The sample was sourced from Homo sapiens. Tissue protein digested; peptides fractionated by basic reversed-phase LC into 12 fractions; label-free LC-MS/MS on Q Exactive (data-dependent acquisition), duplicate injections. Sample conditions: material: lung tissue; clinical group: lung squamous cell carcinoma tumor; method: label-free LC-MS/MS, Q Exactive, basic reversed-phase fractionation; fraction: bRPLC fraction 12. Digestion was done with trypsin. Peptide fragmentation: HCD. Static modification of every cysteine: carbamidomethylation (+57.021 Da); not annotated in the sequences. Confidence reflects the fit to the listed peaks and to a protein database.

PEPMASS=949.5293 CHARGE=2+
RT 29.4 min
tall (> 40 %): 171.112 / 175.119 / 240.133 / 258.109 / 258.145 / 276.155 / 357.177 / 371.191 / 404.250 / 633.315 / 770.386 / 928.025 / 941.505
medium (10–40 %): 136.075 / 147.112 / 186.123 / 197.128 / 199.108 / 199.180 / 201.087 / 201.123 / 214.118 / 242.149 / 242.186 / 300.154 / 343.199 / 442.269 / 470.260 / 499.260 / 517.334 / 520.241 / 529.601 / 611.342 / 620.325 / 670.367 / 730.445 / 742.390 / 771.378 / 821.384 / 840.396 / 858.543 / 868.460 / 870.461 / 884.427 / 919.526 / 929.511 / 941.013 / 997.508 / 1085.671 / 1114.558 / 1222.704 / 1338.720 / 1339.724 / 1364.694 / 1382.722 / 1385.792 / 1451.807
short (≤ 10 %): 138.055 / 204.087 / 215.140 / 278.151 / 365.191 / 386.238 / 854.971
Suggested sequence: IGAEVYHNLK[Carbamyl]NVIKEK
ID confidence: 95%
Molecular formula: C85H140N24O25; Monoisotopic mass: 1897.0421 Da; Mass error: +1.0 ppm; Matched intensity: 55%; Backbone bonds with an ion: 12 of 15; Protein match: Alpha-enolase (ENO1, P06733); Residues: 184-199; Taxon: Homo sapiens
Peak labels: [(136.075, "Imm-Y"), (147.112, "y1"), (171.112, "b2"), (186.123, "internal NV-CO"), (201.087, "internal AE"), (214.118, "internal NV"), (242.149, "b3"), (242.186, "internal IK"), (258.109, "internal GAE"), (258.145, "y2-H2O"), (276.155, "y2"), (300.154, "internal AEV"), (343.199, "a4"), (357.177, "internal GAEV"), (365.191, "internal HNL"), (371.191, "b4"), (386.238, "y3-H2O"), (404.250, "y3"), (470.260, "b5"), (499.260, "b9++"), (517.334, "y4"), (730.445, "y6"), (742.390, "a7"), (770.386, "b7"), (884.427, "b8"), (941.013, "prec-NH3++"), (997.508, "b9"), (1364.694, "b12-NH3")]